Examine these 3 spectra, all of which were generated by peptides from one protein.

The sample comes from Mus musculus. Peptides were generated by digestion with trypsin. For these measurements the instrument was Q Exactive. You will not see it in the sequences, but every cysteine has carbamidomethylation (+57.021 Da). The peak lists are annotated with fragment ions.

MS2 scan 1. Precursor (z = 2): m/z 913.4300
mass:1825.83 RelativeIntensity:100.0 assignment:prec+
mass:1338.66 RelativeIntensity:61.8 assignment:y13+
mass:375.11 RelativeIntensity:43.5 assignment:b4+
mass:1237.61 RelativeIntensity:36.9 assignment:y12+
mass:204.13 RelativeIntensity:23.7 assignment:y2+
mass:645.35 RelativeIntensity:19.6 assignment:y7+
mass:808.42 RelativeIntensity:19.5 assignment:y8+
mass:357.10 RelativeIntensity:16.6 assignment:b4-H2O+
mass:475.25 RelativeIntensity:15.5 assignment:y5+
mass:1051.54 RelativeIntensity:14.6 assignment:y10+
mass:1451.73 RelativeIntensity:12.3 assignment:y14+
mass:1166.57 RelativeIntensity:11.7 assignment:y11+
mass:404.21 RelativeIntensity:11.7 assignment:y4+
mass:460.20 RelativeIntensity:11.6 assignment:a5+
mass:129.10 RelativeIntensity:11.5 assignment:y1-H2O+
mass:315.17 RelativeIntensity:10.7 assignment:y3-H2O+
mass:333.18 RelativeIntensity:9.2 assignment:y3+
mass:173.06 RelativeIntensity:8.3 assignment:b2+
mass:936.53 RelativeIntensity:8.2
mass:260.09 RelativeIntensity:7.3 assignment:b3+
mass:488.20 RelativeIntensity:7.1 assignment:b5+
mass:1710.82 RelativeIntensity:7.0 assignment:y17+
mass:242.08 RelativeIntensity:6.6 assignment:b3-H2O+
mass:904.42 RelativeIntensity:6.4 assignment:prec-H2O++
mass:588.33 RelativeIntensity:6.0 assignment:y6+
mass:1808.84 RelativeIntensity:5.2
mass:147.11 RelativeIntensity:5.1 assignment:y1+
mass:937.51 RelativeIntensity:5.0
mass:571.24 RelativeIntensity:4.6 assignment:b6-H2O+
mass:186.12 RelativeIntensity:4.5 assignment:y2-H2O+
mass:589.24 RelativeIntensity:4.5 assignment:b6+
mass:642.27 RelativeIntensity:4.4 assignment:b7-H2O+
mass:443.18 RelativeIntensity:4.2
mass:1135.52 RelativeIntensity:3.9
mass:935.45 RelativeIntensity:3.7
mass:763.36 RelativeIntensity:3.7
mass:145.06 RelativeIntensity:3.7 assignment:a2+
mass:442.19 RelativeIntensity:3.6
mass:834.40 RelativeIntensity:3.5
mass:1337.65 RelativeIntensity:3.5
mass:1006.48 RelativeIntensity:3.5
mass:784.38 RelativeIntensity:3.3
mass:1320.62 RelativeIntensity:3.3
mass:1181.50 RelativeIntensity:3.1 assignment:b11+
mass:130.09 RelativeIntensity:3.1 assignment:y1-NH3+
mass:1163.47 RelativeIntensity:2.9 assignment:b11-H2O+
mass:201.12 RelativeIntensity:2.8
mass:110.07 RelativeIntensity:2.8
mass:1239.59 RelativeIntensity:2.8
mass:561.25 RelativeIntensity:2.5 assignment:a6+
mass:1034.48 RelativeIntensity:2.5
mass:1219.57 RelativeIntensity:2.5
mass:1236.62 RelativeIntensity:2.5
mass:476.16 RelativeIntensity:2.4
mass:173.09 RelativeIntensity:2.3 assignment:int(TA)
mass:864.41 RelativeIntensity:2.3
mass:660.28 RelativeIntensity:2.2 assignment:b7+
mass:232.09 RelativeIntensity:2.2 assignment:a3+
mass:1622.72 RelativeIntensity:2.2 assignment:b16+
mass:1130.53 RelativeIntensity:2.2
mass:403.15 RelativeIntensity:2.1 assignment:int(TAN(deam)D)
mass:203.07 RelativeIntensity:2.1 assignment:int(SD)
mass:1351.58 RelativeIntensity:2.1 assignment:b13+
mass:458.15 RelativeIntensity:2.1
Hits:
  DGSDITAN(deam)DKYGLAAEGK, 0.99

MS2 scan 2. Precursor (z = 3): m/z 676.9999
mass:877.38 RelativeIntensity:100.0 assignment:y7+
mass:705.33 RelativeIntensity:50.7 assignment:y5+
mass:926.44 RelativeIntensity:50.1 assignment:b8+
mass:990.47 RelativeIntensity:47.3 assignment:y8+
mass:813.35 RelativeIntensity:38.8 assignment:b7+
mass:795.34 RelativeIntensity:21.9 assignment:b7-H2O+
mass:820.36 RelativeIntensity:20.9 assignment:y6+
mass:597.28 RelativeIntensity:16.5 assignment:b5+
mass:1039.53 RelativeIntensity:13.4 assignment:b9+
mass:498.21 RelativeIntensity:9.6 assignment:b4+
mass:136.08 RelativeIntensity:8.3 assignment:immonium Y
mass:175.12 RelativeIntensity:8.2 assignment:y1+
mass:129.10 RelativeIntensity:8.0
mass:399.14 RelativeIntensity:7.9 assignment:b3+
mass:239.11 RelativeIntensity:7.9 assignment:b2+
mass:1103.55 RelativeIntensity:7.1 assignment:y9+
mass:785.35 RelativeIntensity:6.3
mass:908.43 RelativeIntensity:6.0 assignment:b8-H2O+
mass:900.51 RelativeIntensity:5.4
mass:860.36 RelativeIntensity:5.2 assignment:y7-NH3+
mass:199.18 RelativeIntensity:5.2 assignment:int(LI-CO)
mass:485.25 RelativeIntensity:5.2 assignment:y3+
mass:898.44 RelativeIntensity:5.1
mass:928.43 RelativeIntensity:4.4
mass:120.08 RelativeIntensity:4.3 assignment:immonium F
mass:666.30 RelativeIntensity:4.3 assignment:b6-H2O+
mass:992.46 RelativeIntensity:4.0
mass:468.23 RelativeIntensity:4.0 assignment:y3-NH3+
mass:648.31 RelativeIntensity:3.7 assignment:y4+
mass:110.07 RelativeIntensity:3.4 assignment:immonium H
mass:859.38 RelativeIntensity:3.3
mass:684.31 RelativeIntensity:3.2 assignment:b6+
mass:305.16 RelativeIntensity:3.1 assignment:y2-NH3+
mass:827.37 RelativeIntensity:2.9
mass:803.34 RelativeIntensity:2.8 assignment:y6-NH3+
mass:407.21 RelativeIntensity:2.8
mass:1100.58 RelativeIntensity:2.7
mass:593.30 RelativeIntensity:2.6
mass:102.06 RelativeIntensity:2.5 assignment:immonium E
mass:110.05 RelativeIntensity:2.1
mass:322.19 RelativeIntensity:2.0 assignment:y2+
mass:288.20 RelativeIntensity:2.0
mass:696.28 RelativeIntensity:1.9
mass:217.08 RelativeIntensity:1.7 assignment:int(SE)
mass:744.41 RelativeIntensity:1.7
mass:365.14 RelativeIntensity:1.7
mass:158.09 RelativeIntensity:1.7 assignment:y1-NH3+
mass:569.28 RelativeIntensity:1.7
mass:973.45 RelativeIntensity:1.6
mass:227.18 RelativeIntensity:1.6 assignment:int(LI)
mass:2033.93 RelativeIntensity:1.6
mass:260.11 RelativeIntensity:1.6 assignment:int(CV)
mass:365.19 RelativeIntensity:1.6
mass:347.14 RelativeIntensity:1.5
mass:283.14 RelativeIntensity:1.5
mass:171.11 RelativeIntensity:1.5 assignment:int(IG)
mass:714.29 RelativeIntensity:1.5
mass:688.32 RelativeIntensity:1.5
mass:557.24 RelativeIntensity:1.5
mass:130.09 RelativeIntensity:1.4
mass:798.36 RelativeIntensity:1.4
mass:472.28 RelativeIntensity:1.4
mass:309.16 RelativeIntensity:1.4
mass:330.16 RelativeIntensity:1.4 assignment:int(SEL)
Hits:
  THCVVSELIIGN(deam)GYYFR, 0.99

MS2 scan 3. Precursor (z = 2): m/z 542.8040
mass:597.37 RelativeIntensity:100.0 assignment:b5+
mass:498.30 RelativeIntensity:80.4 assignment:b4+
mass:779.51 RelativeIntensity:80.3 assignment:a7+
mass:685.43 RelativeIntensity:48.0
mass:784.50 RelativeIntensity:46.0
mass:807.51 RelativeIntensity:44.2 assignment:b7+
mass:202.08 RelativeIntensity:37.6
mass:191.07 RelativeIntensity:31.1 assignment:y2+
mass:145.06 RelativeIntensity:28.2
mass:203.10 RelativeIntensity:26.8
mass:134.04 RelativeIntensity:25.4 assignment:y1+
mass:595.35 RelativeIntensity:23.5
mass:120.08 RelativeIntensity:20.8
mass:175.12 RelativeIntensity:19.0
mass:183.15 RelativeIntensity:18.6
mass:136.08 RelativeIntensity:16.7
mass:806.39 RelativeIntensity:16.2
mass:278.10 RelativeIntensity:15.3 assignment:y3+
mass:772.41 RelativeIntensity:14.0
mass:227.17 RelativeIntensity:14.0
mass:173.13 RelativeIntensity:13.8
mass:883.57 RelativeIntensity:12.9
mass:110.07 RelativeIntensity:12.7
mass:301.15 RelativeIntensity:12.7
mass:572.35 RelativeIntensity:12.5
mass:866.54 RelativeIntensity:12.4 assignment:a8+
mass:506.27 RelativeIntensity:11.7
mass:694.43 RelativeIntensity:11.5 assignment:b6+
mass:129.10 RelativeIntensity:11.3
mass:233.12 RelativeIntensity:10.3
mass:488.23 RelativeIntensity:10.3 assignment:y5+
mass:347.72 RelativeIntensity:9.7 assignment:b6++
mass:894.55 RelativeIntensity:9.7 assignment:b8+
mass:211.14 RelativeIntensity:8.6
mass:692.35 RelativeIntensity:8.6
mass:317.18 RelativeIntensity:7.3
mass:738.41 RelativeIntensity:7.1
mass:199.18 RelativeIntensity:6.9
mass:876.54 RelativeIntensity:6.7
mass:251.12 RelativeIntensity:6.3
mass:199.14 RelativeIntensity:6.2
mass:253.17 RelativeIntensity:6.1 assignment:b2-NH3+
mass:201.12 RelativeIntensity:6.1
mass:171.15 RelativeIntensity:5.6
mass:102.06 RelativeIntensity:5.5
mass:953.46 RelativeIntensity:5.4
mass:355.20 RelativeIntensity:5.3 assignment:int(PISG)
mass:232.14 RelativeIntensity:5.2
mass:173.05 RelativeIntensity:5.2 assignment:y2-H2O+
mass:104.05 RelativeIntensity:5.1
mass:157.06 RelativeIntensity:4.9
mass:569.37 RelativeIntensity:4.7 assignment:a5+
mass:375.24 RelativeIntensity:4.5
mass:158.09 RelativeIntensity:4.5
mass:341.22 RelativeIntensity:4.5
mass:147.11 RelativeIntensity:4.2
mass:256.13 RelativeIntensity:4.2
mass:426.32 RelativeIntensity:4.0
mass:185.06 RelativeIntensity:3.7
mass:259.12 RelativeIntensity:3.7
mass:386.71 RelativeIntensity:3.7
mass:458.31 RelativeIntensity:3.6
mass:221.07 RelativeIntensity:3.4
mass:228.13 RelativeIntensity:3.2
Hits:
  LRLDVPISGD, 0.99

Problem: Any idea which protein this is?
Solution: Myosin-binding protein C, cardiac-type (Mybpc3, O70468).

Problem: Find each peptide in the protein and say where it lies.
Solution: DGSDITANDKYGLAAEGK (45-62), LRLDVPISGD (663-672), THCVVSELIIGNGYYFR (1118-1134).

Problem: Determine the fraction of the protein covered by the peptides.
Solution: 45 of 1270 amino acid residues (4%).